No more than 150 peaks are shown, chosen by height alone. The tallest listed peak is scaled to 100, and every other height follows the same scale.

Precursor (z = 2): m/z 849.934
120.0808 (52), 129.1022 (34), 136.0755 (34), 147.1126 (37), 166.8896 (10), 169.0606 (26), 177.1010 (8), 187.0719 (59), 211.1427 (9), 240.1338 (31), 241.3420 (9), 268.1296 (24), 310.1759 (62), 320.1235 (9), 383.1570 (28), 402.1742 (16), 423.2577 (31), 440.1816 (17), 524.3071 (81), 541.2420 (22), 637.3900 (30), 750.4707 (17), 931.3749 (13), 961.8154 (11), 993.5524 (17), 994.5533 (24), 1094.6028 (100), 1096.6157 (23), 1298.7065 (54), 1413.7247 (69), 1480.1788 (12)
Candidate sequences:
* EGVDGFTNEIITLYK | 99%
PTMs: none; Calculated mass: 1697.8512 Da; Matched intensity: 82%; Backbone bonds with an ion: 11 of 14; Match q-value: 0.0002; Species: Flavobacterium johnsoniae; Precursor neutral mass: 1697.853 Da; Residues whose order the peaks leave open: E1-G2, G5-F6, N8-E9
Annotation: y1 (147.1126) | y2 (310.1759) | y3 (423.2577) | y4 (524.3071) | y5 (637.3900) | y6 (750.4707) | y8 (993.5524) | y9 (1094.6028) | y11 (1298.7065) | y12 (1413.7247) | b2 (187.0719) | y1-H2O (129.1022) | b2-H2O (169.0606) | b3-H2O (268.1296) | b4-H2O (383.1570) | b5-H2O (440.1816) | b9-H2O (931.3749) | int. DGF (320.1235) | immonium F (120.0808) | immonium Y (136.0755)

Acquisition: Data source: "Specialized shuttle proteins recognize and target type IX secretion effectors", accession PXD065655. The biological source of the sample is Flavobacterium johnsoniae. Experimental condition: strain: CJ1827 (streptomycin-resistant derivative of ATCC 17061); material: cell lysate; medium: Casitone Yeast Extract (CYE); extract: anti-GFP co-immunoprecipitation after DSSO cross-linking. For digestion, trypsin was used. Instrument used: Q Exactive Plus. Peaks come from MaxQuant's processed lists, in which most multiply charged fragments are given as 1+.